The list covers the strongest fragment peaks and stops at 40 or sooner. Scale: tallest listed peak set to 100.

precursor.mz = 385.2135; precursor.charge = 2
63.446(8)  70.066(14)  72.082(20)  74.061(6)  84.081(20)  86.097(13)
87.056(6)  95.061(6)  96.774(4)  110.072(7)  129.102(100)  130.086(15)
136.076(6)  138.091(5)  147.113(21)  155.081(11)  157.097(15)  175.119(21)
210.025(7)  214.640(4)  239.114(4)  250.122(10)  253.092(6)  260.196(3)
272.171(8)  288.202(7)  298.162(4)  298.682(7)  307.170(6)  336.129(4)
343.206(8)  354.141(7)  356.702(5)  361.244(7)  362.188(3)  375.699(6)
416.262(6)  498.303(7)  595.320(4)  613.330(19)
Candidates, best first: {"GVDHTLK": "very high"}
PTMs: none
Formula: C33H56N10O11
Error: -0.7 ppm
Cleavages seen: 6 of 6
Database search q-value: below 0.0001
Neutral mass: 768.412 Da
Order not fixed by the main ion series: none
Peak assignments: a_2 (129.102), y_1 (147.113), imm(K-NH3) (84.081), imm(V) (72.082), y_5 (613.330), y_1-NH3 (130.086), b_2 (157.097), imm(L/I) (86.097), y_4 (498.303), imm(H) (110.072), internal DHT (354.141), y_3 (361.244), imm(T) (74.061), internal DH (253.092), y_5^2 (307.170), y_6^2 (356.702), internal DHT-H2O (336.129), y_5-H2O (595.320), y_5-H2O^2 (298.162), internal HT (239.114), y_2 (260.196)

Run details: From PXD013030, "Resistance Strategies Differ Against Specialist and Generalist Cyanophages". Proteolytic enzyme: trypsin. Mass spectrometer Q Exactive, fragmentation HCD.